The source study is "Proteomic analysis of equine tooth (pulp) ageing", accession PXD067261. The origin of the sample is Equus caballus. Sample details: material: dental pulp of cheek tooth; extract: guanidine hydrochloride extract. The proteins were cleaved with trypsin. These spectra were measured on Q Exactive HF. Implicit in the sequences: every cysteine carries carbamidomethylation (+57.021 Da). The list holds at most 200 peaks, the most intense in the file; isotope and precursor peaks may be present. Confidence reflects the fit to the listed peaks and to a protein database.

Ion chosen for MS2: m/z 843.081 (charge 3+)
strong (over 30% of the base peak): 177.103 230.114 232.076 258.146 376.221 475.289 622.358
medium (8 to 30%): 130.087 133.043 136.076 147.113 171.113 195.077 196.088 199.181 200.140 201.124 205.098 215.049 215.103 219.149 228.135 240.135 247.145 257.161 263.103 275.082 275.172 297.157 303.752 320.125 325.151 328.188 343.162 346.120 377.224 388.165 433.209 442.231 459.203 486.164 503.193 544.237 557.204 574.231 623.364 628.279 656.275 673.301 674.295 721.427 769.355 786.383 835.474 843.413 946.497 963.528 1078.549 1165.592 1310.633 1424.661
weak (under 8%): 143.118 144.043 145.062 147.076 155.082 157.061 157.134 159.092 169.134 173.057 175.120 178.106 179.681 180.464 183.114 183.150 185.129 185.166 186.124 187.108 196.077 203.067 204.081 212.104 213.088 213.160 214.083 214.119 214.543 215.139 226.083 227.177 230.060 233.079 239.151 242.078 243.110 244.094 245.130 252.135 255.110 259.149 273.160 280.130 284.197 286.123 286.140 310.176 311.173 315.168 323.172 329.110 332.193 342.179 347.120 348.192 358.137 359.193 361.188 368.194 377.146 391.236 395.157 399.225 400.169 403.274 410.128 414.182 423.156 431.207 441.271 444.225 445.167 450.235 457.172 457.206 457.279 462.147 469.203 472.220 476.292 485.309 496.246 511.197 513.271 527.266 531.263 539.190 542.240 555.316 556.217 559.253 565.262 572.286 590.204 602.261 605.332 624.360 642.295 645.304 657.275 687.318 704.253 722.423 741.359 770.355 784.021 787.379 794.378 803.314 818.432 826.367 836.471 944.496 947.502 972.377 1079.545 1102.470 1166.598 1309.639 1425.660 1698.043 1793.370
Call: ACNLDVILGFDGSSDQNVFVTQK
Probability: 99%
Chemical formula: C109H171N29O38S
Calculated mass: 2526.2061 Da
Matched intensity: 73%
Backbone bonds with an ion: 18 of 22
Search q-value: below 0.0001
Taxon: Equus caballus
Neutral mass: 2526.221 Da
Order not fixed by the main ion series: A1-C2, L8-F10, G12-S13
Labelled peaks:
376.221 → y3
622.358 → y5
475.289 → y4
232.076 → b2
177.103 → int. GF-CO
230.114 → int. TQ
258.146 → y2-NH3
147.113 → y1
346.120 → b3
673.301 → b6
275.082 → int. CN
228.135 → int. NL
574.231 → b5
835.474 → y7
721.427 → y6
656.275 → b6-NH3
130.087 → y1-NH3
205.098 → int. GF
377.224 → y3 isotope
623.364 → y5 isotope
343.162 → int. NLD
257.161 → y2-H2O
215.103 → int. DV
442.231 → int. NLDV
786.383 → b7
503.193 → int. CNLD
328.188 → int. LDV
247.145 → int. VF
946.497 → y8-NH3
769.355 → b7-NH3
320.125 → int. GFD
1078.549 → y9
433.209 → int. LGFD
200.140 → int. NL-CO
199.181 → int. IL-CO
459.203 → b4
219.149 → int. VF-CO
275.172 → y2
388.165 → int. CNL
171.113 → int. LG
963.528 → y8
263.103 → int. FD
557.204 → b5-NH3
133.043 → immonium C(cam)
201.124 → int. VT
1424.661 → y13
1165.592 → y10
1166.598 → y10 isotope
836.471 → y7 isotope
431.207 → a4
204.081 → a2
214.119 → int. NV
1079.545 → y9 isotope
457.279 → y4-H2O
476.292 → y4 isotope
244.094 → int. DQ
187.108 → int. DV-CO
186.124 → int. NV-CO
457.206 → int. DQNV
173.057 → int. DG
358.137 → int. DQN
556.217 → b5-H2O
243.110 → int. QN
284.197 → int. ILG
212.104 → int. TQ-H2O
183.114 → int. VT-H2O
359.193 → y3-NH3
143.118 → int. LG-CO
657.275 → b6-NH3 isotope
145.062 → int. GS
770.355 → b7-NH3 isotope
213.160 → int. VI
1309.639 → y12
348.192 → int. FVT
361.188 → int. NVF
185.166 → int. VI-CO
227.177 → int. IL
342.179 → int. QNV
645.304 → a6
347.120 → int. DGSS
441.271 → int. LDVI
259.149 → y2-NH3 isotope
605.332 → y5-NH3
787.379 → b7 isotope
1425.660 → y13 isotope
178.106 → int. GF-CO isotope
947.502 → y8-NH3 isotope
445.167 → int. SDQN
377.146 → int. GFDG
203.067 → int. SD
233.079 → b2 isotope